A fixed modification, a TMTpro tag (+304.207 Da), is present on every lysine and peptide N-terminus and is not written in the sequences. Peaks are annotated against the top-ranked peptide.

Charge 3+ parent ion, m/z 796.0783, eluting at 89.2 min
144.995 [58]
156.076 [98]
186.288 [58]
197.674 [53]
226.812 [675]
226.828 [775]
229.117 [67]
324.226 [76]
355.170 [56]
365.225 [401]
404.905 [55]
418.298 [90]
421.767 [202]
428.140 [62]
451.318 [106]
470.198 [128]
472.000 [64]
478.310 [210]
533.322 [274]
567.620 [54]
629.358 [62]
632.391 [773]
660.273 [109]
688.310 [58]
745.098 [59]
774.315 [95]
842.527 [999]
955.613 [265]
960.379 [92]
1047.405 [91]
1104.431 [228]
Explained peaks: 156.076 y1, 355.170 y3, 470.198 y4, 660.273 y5, 774.315 y6, 960.379 y8, 1047.405 y9, 1104.431 y10, 418.298 b1, 533.322 b2, 632.391 b3, 842.527 b5, 955.613 b6, 229.117 VE internal, 324.226 PLL internal
Peptide call: LDVPLLVEVGSGENW(kyn)DQAH, probability 0.45 or IDVPLLVEVGSGENW(kyn)DQAH, probability 0.45
The sequence fits with Ile and with Leu.
Observed mass: 2385.213 Da

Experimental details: The enzyme used for digestion was trypsin. Mass spectrometer used: Orbitrap Fusion Lumos.